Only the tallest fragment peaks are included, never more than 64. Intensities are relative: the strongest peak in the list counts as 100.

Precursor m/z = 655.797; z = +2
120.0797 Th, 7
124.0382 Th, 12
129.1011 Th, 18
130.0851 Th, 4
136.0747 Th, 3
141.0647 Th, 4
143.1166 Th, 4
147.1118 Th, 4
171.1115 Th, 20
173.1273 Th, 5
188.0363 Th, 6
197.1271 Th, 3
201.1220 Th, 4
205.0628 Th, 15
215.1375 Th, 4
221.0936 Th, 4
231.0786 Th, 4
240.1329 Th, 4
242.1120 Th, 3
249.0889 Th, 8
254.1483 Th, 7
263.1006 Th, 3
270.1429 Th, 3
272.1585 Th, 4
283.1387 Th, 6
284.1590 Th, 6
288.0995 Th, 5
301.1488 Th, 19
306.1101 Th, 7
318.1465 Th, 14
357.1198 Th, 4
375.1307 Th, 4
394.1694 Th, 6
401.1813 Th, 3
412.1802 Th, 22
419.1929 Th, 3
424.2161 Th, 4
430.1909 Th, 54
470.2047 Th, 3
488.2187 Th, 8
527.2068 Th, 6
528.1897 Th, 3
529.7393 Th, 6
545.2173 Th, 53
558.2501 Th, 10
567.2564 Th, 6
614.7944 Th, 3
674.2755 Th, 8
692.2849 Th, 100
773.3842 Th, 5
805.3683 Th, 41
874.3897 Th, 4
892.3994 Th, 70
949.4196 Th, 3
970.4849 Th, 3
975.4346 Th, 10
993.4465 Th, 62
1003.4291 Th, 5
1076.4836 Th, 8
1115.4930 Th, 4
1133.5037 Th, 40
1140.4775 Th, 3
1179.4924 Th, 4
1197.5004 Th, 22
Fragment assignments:
ion	m/z
y1 +K	147.1118
y3 +N(-nh3)G	301.1488
y4 +E	430.1909
y5 +D	545.2173
y6 +F	692.2849
y7 +I	805.3683
y8 +S	892.3994
y9 +T	993.4465
y10 +M(ox)	1140.4775
y11 +G	1197.5004
b2 +IG	171.1115
b3 +M(ox)	318.1465
b4 +T	419.1929
y1-H2O	129.1011
y1-NH3	130.0851
y3-H2O	283.1387
y4-H2O	412.1802
y5-H2O	527.2068
y5-NH3	528.1897
y6-H2O	674.2755
y8-H2O	874.3897
y9-H2O	975.4346
y10-CH4SO	1076.4836
y11-CH4SO	1133.5037
y11-H2O	1179.4924
b3-CH4SO	254.1483
b4-H2O	401.1813
b5-H2O	488.2187
a2	143.1166
int. SI-CO	173.1273
int. SI	201.1220
int. GM(ox)	205.0628
int. M(ox)T-CO	221.0936
int. M(ox)T-H2O	231.0786
int. M(ox)T	249.0889
int. FD	263.1006
int. GM(ox)T-H2O	288.0995
int. GM(ox)T	306.1101
F immonium	120.0797
Likeliest peptide: IGM(ox)TSIFDEN(-nh3)GK
P(correct): 0.75
Measured neutral mass: 1309.579 Da

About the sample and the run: Derived from Flavobacterium johnsoniae UW101. Sample details: strain: UW101; material: soluble fraction; extract: SDS-PAGE gel bands, trypsin digest. The digestion used trypsin. Instrument: Orbitrap Fusion Lumos.